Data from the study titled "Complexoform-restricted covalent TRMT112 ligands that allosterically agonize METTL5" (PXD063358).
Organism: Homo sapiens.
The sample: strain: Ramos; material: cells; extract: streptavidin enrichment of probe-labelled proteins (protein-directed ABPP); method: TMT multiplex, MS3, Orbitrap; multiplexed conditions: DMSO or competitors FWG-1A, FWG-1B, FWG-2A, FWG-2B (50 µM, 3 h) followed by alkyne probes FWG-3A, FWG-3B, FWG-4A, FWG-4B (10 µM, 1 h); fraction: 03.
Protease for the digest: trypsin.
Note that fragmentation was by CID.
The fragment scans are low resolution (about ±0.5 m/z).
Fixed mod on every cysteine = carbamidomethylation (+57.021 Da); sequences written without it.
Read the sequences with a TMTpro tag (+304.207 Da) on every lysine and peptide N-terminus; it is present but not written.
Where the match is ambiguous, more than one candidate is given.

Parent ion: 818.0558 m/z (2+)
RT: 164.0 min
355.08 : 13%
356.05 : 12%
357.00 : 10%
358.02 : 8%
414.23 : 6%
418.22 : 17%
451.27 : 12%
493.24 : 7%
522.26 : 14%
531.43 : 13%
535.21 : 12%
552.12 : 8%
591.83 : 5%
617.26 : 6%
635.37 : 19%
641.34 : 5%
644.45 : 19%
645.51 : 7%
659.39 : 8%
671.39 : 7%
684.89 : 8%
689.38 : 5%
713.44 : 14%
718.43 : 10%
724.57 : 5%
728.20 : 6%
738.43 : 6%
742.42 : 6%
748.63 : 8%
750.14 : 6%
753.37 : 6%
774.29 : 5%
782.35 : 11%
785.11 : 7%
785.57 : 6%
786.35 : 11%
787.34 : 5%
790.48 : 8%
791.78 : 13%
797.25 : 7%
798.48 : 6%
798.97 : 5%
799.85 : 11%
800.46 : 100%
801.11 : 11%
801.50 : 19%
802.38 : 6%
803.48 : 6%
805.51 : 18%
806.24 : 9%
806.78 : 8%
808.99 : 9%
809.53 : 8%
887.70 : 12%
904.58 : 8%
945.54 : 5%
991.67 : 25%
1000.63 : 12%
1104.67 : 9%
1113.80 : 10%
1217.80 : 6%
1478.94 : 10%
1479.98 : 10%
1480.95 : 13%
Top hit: LLLSVGILAK
Confidence: 99%
Molecular formula: C65[13C]14H141N13[15N]4O18
Calculated mass: 1634.0992 Da
Precursor mass error: -1.3 ppm
Matched intensity: 31%
Cleavages seen: 9 of 9
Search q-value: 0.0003
Source protein: CMP-sialic acid transporter (SLC35A1, P78382)
Species: Homo sapiens
Observed mass: 1634.097 Da
Matched peaks: y1 451.27; y2 522.26; y3 635.37; y4 748.63; y5 805.51; y6 904.58; y7 991.67; y8 1104.67; y9 1217.80; b1 418.22; b2 531.43; b3 644.45; b7 1000.63; b8 1113.80; b4-H2O 713.44; parent-H2O^2 808.99; b3 13C 645.51